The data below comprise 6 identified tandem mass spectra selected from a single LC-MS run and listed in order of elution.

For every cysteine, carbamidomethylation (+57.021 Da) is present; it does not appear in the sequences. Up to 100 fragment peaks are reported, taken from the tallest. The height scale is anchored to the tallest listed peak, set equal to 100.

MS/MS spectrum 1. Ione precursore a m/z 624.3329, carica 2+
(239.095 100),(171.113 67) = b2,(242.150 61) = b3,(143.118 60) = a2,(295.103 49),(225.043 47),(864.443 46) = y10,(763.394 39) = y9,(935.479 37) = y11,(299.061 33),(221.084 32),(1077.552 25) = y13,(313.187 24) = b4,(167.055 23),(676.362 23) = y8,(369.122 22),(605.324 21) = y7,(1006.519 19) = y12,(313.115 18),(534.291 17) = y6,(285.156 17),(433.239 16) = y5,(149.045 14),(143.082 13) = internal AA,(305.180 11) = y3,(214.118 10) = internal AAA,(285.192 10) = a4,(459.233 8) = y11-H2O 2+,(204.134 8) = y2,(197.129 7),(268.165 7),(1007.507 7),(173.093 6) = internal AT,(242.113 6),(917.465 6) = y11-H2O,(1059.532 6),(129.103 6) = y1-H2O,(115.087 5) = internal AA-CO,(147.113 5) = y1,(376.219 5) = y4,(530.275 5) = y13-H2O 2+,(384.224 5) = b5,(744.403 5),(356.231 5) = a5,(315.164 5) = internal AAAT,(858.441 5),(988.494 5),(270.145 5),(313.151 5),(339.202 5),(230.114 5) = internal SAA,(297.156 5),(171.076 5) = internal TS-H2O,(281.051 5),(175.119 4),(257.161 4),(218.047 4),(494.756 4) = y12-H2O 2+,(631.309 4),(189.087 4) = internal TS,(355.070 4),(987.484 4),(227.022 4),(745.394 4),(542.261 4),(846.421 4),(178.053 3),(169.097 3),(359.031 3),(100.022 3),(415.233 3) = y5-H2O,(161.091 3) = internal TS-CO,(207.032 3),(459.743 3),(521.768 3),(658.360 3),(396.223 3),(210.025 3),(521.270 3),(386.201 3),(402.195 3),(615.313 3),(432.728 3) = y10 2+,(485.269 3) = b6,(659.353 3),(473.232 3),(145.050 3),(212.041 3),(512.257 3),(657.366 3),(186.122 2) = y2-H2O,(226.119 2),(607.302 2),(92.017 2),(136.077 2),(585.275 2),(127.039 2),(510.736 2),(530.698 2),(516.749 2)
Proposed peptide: AVAAATSAATGATGK (confident, 99%)
Backbone bonds with an ion: 13 of 14

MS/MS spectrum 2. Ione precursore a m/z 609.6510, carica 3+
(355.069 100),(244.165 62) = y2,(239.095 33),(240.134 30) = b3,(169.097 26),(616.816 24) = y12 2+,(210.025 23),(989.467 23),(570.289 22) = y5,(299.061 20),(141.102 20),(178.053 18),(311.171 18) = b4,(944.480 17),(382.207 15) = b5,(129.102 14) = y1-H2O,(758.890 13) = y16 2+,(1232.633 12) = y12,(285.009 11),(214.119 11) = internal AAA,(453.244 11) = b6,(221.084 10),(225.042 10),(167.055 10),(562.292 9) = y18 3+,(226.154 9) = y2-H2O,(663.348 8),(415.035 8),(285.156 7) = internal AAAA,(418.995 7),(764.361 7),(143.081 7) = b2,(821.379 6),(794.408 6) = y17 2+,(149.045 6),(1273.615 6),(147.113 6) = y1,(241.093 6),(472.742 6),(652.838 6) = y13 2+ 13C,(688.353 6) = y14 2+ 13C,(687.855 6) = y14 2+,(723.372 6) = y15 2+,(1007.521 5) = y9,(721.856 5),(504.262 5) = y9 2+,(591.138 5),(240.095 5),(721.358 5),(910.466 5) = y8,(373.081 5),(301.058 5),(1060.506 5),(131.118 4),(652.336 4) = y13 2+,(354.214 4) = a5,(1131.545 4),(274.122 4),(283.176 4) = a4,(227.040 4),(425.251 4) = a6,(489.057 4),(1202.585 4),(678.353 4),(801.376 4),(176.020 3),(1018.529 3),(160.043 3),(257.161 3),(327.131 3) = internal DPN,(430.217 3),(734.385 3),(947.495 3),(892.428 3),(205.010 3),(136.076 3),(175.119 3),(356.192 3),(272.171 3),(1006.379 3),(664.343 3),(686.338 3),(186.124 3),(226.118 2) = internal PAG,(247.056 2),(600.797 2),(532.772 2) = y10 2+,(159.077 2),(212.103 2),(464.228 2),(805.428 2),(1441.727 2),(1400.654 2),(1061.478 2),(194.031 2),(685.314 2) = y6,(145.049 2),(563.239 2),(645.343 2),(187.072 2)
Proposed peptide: AAPAAAAAPAGPPKDPNDPK (confident, 99%)
Backbone bonds with an ion: 14 of 19

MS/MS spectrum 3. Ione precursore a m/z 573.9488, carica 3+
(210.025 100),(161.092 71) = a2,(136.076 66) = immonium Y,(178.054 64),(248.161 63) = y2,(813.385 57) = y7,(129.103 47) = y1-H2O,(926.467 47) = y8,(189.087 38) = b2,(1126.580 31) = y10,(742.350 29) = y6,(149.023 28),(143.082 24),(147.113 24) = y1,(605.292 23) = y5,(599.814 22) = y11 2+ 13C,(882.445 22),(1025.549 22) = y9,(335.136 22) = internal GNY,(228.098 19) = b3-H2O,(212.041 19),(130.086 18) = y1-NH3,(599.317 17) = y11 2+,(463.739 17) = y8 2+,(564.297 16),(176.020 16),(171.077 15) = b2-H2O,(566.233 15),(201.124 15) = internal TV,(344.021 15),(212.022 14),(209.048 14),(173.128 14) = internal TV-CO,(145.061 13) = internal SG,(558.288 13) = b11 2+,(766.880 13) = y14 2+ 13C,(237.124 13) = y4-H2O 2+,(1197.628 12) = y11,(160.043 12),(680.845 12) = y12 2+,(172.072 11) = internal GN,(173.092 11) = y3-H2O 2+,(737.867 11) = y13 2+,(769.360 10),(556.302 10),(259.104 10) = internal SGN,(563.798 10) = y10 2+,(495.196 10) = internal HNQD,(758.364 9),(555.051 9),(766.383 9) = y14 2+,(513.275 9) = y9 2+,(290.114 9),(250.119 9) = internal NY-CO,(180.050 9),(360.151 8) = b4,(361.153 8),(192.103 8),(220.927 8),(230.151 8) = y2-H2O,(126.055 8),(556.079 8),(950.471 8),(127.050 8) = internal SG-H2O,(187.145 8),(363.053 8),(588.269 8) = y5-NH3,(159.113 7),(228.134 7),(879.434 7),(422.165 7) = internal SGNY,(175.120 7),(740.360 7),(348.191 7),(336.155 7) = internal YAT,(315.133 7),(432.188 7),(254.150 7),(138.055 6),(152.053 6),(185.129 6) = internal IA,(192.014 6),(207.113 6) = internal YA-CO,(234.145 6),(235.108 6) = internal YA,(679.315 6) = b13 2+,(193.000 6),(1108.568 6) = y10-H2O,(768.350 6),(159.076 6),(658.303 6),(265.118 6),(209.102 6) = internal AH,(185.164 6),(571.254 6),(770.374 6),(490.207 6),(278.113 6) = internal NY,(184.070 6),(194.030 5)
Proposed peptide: TSGNYATVIAHNQDTK (confident, 99%)
Backbone bonds with an ion: 13 of 15

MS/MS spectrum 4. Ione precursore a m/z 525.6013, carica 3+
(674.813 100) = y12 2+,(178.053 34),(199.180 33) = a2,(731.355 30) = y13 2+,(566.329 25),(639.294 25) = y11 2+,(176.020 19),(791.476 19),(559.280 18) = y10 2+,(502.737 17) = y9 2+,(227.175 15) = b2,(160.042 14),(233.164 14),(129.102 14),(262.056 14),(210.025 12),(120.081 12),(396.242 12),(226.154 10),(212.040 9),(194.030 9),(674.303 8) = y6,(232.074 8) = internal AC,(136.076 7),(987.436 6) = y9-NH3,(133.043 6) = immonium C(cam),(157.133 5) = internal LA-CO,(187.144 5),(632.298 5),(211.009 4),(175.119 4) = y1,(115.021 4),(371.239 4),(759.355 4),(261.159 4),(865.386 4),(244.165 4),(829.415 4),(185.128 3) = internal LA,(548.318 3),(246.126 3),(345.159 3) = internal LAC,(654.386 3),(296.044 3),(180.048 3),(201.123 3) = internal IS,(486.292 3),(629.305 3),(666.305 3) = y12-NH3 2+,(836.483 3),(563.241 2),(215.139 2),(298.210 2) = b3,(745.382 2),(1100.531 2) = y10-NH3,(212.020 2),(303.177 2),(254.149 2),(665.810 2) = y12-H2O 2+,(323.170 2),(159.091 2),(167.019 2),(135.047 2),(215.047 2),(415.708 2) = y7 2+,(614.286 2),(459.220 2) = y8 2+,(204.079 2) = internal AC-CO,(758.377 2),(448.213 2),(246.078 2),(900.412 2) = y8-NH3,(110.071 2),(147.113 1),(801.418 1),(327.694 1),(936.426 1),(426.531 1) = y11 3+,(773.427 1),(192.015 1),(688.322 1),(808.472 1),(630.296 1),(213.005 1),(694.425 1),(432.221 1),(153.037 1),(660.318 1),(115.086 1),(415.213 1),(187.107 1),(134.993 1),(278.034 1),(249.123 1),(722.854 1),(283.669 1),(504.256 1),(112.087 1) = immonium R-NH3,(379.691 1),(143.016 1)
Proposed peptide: ILACISSRPGQCGR (confident, 99%)
Backbone bonds with an ion: 9 of 13
Probably co-isolated: FLPKPPQPK/2 at m/z 526.32, with y1 147.113, y2 244.165, b2 261.159, y5 566.329, y6 694.425, y7 791.476, b7 808.472

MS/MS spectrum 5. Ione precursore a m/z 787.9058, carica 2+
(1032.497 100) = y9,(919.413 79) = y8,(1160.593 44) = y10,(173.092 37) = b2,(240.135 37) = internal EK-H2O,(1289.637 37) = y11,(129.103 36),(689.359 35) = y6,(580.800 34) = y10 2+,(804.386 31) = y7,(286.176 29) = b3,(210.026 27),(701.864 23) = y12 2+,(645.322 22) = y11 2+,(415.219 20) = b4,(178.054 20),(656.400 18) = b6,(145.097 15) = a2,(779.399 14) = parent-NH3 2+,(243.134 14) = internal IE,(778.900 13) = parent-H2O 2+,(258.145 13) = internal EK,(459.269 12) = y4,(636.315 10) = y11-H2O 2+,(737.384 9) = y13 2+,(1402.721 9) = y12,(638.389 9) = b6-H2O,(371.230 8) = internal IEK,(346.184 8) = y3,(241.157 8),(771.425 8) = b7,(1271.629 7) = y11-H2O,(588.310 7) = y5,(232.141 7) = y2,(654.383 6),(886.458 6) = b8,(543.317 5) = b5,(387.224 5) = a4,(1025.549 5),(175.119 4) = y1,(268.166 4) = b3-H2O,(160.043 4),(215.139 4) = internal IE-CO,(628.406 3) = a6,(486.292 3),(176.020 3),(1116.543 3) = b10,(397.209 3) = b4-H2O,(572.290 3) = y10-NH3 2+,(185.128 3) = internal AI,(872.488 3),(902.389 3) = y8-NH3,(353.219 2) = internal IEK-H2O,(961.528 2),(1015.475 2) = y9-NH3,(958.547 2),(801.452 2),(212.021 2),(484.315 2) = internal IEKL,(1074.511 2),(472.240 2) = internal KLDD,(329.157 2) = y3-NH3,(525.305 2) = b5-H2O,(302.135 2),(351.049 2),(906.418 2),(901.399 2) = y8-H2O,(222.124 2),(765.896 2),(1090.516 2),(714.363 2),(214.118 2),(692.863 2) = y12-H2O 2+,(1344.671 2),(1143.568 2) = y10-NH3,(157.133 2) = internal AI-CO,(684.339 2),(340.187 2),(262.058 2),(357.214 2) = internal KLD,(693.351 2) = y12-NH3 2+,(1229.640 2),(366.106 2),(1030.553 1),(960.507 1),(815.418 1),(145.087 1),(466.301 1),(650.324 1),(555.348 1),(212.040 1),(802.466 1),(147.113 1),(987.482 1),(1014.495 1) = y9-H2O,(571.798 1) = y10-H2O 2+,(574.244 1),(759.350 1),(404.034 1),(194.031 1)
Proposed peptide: TAIEKLDDTELNGR (confident, 99%)
Backbone bonds with an ion: 13 of 13

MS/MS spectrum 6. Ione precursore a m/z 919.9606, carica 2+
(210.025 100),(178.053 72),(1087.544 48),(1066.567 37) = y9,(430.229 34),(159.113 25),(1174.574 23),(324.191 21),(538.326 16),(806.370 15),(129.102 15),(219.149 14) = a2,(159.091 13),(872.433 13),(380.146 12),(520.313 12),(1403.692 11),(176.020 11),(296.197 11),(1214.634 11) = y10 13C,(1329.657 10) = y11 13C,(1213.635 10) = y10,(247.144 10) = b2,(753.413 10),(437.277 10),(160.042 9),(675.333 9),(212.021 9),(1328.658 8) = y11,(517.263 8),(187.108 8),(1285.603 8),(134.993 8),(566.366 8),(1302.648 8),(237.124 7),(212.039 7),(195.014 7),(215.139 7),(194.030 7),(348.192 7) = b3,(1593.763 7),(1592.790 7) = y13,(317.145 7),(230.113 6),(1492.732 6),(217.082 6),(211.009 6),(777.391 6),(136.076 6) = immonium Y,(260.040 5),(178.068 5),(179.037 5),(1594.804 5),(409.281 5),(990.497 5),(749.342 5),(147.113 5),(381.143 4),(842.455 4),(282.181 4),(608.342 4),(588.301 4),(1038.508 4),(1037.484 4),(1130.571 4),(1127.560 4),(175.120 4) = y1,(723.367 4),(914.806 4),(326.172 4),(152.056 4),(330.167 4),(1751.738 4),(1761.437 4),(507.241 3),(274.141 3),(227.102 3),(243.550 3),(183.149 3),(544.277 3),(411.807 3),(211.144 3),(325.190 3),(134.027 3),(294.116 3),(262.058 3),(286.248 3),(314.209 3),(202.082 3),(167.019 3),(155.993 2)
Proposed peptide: FVTYDFPQYFAVVSR (fairly confident, 90%)
Backbone bonds with an ion: 6 of 14

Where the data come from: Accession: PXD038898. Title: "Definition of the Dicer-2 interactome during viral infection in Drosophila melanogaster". The analysed material came from Drosophila melanogaster. Sample details: material: whole adult flies; extract: anti-GFP immunoprecipitate. The protein sample was treated with trypsin for digestion. The experiment used Q Exactive as its mass spectrometer.